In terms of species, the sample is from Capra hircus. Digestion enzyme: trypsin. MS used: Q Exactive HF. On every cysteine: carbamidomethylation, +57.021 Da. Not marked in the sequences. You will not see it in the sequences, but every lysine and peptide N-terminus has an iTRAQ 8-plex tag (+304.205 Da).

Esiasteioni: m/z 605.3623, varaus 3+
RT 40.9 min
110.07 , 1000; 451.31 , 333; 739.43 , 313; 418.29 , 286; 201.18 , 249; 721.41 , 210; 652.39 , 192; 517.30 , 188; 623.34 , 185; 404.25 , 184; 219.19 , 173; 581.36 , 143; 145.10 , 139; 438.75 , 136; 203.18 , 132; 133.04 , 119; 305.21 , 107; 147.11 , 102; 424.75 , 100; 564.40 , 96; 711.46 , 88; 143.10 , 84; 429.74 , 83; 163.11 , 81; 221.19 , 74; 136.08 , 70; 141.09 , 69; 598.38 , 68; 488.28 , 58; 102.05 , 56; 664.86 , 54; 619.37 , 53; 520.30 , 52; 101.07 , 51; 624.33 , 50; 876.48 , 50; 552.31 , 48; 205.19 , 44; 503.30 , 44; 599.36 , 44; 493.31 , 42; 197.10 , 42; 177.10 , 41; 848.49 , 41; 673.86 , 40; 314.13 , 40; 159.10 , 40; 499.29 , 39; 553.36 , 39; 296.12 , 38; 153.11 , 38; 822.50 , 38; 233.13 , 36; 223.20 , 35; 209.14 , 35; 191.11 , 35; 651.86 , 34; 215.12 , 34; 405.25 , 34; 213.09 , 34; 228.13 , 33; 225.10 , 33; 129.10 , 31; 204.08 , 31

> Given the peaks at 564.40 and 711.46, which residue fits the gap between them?
The gap equals 147.06 and corresponds to phenylalanine (F), which has a residue mass of 147.07.

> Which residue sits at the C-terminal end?
Lysine, symbol K.

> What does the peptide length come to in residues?
It has 10 residues.

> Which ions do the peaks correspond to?
H immonium: 110.07
y1: 451.31
b4: 739.43
b1: 418.29
b4-H2O: 721.41
b3: 652.39
b2: 581.36
b5++: 438.75
whole tag: 305.21
y2: 564.40
y3: 711.46
b5-H2O++: 429.74
Y immonium: 136.08
b6++: 488.28
Q immonium: 101.07
b5: 876.48
b7++: 552.31
prec-H2O+++: 599.36
internal SH-CO: 197.10
a5: 848.49
b9-NH3++: 673.86
a2: 553.36
y4-NH3: 822.50
internal VQ: 228.13
internal SH: 225.10

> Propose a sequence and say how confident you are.
LYASHVQFIK (very high, 99%)

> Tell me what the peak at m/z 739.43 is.
The peak at m/z 739.43 comes from b4, that is, the first 4 residues (LYAS), charge 1+.

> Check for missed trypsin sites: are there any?
Zero.